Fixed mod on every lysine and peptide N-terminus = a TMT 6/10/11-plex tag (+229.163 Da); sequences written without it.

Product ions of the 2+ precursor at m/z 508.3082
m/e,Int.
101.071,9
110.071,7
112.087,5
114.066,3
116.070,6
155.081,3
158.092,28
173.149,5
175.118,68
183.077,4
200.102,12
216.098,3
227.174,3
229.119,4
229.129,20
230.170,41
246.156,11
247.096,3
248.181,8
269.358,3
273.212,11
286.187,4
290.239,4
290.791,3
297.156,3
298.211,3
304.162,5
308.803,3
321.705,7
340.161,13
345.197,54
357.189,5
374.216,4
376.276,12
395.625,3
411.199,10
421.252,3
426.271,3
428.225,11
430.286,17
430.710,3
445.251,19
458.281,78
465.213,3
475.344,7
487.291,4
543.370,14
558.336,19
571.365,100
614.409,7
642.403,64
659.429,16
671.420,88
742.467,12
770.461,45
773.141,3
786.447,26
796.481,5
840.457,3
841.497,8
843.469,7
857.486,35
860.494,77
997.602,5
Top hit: DLIAQAR
Match probability: 0.90
Other possibilities: DLLAQAR (prob. 0.10)
The sequence fits with Ile and with Leu.
Mods: only the fixed ones; Formula: C41[13C]4H79N12[15N]O13; Precursor error: -0.6 ppm; Backbone bonds with an ion: 6 of 6
Labelled peaks, taking the likeliest candidate:
y1	175.118
y2	246.156
y3	374.216
y4	445.251
y5	558.336
y6	671.420
b1	345.197
b2	458.281
b3	571.365
b4	642.403
b5	770.461
b6	841.497
y1-NH3	158.092
y2-NH3	229.129
y3-NH3	357.189
y4-NH3	428.225
a2	430.286
a3	543.370
a4	614.409
a5	742.467
AQ internal	200.102
LI internal	227.174
LIA internal	298.211
LIAQ internal	426.271
imm Q	101.071
imm R-NH3	112.087
intact tag	230.170

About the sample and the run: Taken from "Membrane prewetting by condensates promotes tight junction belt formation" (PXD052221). The biological material was derived from Canis lupus familiaris. Conditions of this sample: strain: MDCK-II. Proteins were cut into peptides with trypsin. The peptides were measured on Orbitrap Fusion Lumos.